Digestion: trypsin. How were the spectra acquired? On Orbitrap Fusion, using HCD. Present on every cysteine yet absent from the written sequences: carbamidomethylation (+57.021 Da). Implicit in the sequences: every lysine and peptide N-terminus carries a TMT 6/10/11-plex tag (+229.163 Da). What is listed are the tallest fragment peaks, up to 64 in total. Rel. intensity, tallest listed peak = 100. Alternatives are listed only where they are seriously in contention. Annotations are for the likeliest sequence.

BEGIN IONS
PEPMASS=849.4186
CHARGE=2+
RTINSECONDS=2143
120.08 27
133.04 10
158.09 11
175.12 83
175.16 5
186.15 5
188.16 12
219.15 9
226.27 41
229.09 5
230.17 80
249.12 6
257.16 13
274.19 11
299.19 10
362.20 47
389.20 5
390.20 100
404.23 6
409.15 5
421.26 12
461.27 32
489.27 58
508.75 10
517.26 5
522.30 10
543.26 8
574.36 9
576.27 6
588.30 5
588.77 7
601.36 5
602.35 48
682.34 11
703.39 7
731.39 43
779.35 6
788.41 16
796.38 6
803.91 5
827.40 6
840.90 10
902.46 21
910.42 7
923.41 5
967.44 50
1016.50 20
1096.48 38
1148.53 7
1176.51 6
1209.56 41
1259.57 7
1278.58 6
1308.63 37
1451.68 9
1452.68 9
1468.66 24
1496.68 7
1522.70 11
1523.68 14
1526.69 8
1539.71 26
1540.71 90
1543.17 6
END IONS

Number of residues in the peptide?
Its length is 12 residues.

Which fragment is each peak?
* 390.20 = b1
* 175.12 = y1
* 230.17 = whole tag
* 489.27 = b2
* 967.44 = y8
* 602.35 = b3
* 362.20 = a1
* 731.39 = b4
* 1209.56 = y10
* 1096.48 = y9
* 1308.63 = y11
* 461.27 = a2
* 120.08 = imm F
* 902.46 = b6
* 1016.50 = b7
* 788.41 = b5
* 257.16 = y2-NH3
* 421.26 = y3
* 158.09 = y1-NH3
* 682.34 = y5
* 274.19 = y2
* 522.30 = y4
* 840.90 = precursor-NH3(2+)
* 133.04 = imm C(cam)
* 574.36 = a3
* 910.42 = y7
* 1259.57 = b9-H2O
* 249.12 = internal-TF
* 779.35 = y6-NH3
* 404.23 = y3-NH3
* 796.38 = y6
* 409.15 = internal-CTF
* 229.09 = internal-NN

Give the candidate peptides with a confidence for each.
{"CVIEGNNCTFVR": "high, 99%"}

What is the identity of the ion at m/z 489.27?
The ion b2 gives the peak at m/z 489.27; it corresponds to the first 2 residues (CV), charge 1+.

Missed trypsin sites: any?
Count: 0.

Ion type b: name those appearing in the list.
b1, b2, b3, b4, b5, b6 and b7.